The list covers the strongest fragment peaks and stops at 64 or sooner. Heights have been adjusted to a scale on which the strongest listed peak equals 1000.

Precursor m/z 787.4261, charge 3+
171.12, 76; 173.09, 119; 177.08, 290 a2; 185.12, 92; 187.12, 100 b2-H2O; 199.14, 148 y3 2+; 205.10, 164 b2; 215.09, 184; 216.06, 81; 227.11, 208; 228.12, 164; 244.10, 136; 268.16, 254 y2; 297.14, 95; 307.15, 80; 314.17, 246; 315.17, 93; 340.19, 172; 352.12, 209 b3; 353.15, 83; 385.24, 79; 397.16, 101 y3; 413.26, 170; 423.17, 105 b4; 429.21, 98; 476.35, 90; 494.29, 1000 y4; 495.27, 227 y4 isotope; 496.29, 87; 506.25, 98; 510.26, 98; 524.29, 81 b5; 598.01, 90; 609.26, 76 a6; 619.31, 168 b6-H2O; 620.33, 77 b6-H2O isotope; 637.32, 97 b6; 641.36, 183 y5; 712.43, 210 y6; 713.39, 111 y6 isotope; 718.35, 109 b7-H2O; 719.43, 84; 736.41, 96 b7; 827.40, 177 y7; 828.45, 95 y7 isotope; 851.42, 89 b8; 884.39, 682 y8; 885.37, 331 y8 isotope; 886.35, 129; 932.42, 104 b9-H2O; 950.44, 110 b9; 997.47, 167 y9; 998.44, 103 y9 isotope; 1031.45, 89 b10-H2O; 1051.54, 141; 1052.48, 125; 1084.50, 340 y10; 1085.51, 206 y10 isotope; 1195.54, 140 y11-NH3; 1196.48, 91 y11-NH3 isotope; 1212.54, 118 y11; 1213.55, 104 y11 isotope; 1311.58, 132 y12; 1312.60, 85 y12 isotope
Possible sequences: {"GFFATLVDVVVQSLGDAFPELK[Label:13C(6)15N(2)]": 0.99}
Modifications: a heavy SILAC label on K22
Formula: C105[13C]6H170N22[15N]2O32
Calculated monoisotopic mass: 2359.2555 Da
Precursor error: +0.4 ppm
Protein match: Alanine--tRNA ligase, cytoplasmic (AARS1, P49588)
Observed mass: 2359.256 Da

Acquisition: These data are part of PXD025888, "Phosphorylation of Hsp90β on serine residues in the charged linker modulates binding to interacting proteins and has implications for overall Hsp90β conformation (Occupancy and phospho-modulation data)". Sampled organism(s): Homo sapiens. MS used: Orbitrap Fusion. Expect fragment mass errors of up to 0.5 m/z.